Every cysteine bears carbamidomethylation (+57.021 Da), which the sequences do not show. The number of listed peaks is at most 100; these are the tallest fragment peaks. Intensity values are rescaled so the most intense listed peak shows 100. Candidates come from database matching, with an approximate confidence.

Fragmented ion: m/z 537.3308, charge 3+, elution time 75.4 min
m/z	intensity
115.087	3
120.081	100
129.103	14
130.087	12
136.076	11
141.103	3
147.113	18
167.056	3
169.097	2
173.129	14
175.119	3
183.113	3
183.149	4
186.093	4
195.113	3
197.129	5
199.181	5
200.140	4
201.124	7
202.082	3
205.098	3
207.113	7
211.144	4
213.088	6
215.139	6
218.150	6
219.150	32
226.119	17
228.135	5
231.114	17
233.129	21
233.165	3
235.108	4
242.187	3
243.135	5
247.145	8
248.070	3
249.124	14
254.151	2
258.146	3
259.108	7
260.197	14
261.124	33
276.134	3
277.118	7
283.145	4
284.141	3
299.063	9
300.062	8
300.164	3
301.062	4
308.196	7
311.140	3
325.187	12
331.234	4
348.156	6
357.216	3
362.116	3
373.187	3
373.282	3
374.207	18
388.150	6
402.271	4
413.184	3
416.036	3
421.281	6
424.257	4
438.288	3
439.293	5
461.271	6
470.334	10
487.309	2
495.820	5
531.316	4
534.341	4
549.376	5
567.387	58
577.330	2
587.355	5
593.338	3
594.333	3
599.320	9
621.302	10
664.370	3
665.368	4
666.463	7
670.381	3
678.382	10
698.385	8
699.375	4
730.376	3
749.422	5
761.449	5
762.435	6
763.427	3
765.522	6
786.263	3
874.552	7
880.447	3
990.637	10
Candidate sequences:
  FVPYLPQVVPPILK - secure, 99%
Modifications: none
Calculated monoisotopic mass: 1608.9643 Da
Matched intensity: 46%
Bonds covered: 8 of 13
Neutral mass: 1608.971 Da
Order taken from the database: F1-V2, P3-L5, P6-Q7
Assigned peaks:
imm. F	120.081
y1-H2O	129.103
y1-NH3	130.087
imm. Y	136.076
y1	147.113
a2	219.150
y2-H2O	242.187
b2	247.145
y2	260.197
internal-PPI	308.196
internal-PQV	325.187
y3	373.282
internal-PYL	374.207
internal-PPIL	421.281
internal-PQVV	424.257
y4	470.334
y9-NH3 2+	487.309
y9 2+	495.820
y5	567.387
internal-PYLPQ	599.320
internal-PYLPQV	698.385
y7	765.522
y9	990.637

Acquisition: Proteolysis was carried out with trypsin. How were the ions fragmented? By HCD.